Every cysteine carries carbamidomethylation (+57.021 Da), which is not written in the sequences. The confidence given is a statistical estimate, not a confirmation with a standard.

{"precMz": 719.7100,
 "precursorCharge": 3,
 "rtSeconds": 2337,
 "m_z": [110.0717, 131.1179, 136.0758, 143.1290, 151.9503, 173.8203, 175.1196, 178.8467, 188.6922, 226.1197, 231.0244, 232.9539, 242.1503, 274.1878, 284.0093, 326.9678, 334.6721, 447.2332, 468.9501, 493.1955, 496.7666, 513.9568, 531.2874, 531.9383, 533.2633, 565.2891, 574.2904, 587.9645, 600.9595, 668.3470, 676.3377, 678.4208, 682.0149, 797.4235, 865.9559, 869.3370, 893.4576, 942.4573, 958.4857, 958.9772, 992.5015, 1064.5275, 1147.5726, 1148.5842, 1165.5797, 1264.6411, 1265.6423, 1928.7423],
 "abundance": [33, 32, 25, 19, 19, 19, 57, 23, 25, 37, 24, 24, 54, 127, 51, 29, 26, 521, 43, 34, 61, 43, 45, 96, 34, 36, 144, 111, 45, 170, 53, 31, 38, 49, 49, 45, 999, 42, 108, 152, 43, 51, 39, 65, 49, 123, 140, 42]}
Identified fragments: y1 +R (175.12) | y2 +V (274.19) | y4 +QE (531.29) | y5 +H (668.35) | y5++ (334.67) | y7 +PQ (893.46) | y7++ (447.23) | y8++ +V (496.77) | y17++ (958.49) | y18+++ +Q (682.01) | b2 +LQ (242.15) | b10 (1064.53) | b11 +T (1165.58) | b12 +V (1264.64) | b17++ (942.46) | b11-H2O (1147.57) | b11-H2O++ (574.29) | PQ internal (226.12) | Imm-H (110.07) | b12 M+1 (1265.64)
Candidate: LQN[Deamidated]AHTGLDLTVPQHQEVR - good
Mods: deamidation on N3 | Chemical formula: C92H149N29O31 | Cleavages seen: 9 of 18 | Source protein: HCLS1-binding protein 3 (HS1BP3, Q53T59) | Residues: 13-31 | Organism: Homo sapiens | Measured neutral mass: 2156.108 Da | Order not shown by the fragments: N3-L10, P13-Q14, Q16-E17

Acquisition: The sample under study is from Homo sapiens. The peptides result from digestion with trypsin. Fragment ions were generated by HCD.